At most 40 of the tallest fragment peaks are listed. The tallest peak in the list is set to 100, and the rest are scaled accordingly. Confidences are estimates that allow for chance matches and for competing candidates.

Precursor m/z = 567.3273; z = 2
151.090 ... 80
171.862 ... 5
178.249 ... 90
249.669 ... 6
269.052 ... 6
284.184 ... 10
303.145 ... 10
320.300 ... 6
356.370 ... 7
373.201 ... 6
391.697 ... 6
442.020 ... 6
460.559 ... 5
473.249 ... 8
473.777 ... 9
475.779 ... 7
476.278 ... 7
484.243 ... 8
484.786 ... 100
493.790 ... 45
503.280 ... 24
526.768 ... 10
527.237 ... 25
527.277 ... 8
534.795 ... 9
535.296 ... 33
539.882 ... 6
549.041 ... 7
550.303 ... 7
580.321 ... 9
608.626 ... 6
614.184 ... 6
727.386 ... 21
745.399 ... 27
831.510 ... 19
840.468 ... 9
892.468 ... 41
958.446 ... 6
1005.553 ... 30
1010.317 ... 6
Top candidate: KLFSGKGLHF - 99%
Elemental formula: C55H84N14O12
Theoretical neutral mass: 1132.6393 Da
Precursor error: +0.6 ppm
Share of listed intensity explained: 41%
Bond coverage: 6 of 9
Protein: Transmembrane protein 131-like (TMEM131L, A2VDJ0)
Residues: 84-93
Species: Homo sapiens
Neutral mass: 1132.640 Da
Order taken from the database: S4-K6, G7-L8
Fragment ions: 484.786 -> b_9++; 892.468 -> y_8; 1005.553 -> y_9; 745.399 -> y_7; 503.280 -> y_9++; 727.386 -> y_7-H2O; 831.510 -> b_8; 303.145 -> y_2; 473.249 -> y_4; 476.278 -> b_9-H2O++ isotope; 475.779 -> b_9-H2O++; 373.201 -> y_7++

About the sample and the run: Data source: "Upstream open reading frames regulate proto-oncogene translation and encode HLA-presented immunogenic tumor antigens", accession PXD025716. The origin of the sample is Homo sapiens. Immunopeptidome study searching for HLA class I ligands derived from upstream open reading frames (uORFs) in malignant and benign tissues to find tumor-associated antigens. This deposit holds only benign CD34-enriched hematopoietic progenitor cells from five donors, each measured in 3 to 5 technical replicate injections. Sample conditions: material: CD34-enriched hematopoietic progenitor cells from mobilized blood; clinical group: benign (no hematological malignancy); extract: HLA class I peptides (W6/32 immunoaffinity); method: nano-LC-MS/MS, Orbitrap Fusion Lumos, CID, positive. The samples were not digested with a protease. The experiment used CID for fragmentation.